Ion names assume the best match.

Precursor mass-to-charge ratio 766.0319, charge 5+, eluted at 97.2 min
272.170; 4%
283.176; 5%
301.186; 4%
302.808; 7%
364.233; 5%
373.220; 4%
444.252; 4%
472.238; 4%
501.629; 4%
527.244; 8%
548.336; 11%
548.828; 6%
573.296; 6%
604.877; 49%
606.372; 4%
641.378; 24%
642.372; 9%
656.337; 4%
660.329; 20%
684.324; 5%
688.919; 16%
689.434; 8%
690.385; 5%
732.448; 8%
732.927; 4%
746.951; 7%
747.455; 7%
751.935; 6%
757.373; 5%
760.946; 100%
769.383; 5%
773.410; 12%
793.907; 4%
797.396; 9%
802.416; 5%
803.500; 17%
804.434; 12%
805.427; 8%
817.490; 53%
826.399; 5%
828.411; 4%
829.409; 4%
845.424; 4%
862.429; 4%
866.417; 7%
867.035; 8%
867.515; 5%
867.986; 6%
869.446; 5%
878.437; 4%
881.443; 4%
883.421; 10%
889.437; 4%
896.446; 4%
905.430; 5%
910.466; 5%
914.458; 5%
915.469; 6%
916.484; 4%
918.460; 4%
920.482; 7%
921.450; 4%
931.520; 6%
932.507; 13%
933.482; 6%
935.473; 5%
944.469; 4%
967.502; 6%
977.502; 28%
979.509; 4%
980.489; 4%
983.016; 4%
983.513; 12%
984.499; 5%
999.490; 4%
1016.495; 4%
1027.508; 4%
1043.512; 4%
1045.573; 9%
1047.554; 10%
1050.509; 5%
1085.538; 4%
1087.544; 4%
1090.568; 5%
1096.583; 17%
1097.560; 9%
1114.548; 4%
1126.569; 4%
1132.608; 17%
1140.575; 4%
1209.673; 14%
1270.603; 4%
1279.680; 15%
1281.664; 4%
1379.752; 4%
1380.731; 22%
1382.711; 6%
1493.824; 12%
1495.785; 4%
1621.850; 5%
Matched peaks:
m/z 472.238: internal-TELQ
m/z 548.336: b9++
m/z 604.877: b10++
m/z 641.378: y5
m/z 688.919: b12++
m/z 732.448: b13++
m/z 751.935: b14-H2O++
m/z 760.946: b14++
m/z 804.434: y6
m/z 817.490: b15++
m/z 867.035: b16++
m/z 867.986: y14++
m/z 915.469: y7-NH3
m/z 932.507: y7
m/z 983.016: y16++
m/z 1045.573: y8
m/z 1047.554: y17++
m/z 1096.583: y29+++
m/z 1132.608: y9
m/z 1279.680: y10
m/z 1380.731: y11
m/z 1493.824: y12
m/z 1621.850: y13
Sequences that fit: {"RILRSNEIILPASGLVETELQLTFSLQYPHFLK": "99%"}
PTMs: none
Molecular formula: C177H285N45O49
Calculated mass: 3825.1193 Da
Intensity explained: 48%
Cleavages seen: 19 of 32
Protein match: Phosphofurin acidic cluster sorting protein 1 (Pacs1, Q8K212)
Location: 150-182
Precursor neutral mass: 3825.123 Da
Stretches of unproven order: R1-R4, S5-I9, P11-A12, T18-E19, P29-K33

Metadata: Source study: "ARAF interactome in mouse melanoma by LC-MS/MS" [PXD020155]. The sample analysed here came from Mus musculus. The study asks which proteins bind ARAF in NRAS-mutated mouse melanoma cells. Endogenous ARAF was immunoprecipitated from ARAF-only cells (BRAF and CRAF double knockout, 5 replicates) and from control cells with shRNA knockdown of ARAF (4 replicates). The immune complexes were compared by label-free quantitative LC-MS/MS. Recorded for this sample: strain: NRAS-mutated mouse melanoma cells; material: cultured melanoma cells; medium: HAM F-12 with 10% fetal bovine serum; extract: anti-ARAF immunoprecipitation, on-bead tryptic digest. The proteins underwent trypsin digestion. Fragmentation was carried out by HCD, with Q Exactive HF-X as the instrument.